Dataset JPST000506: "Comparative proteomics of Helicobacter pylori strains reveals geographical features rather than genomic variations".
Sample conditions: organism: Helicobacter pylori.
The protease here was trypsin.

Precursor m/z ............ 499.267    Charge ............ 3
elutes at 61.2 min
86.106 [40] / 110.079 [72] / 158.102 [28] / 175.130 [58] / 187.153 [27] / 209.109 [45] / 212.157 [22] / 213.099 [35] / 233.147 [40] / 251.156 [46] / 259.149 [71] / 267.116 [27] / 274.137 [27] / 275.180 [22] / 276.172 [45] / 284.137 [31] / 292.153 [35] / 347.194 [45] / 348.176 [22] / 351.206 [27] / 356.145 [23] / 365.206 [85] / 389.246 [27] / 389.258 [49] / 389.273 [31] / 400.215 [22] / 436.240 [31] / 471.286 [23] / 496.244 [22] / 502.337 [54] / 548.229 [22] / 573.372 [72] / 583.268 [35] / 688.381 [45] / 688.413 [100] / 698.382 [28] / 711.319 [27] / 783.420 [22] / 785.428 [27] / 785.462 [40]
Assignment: NIHAM[Oxidation]QPDAIITR, probability 0.60 / NIHSMQPDAIITR, probability 0.30
More than one sequence is compatible with the scan.
Observed mass: 1494.779 Da
Peaks accounted for (first sequence): 276.17 -> y2, 389.25 -> y3, 502.34 -> y4, 573.37 -> y5, 583.27 -> b5, 711.32 -> b6, 785.46 -> y7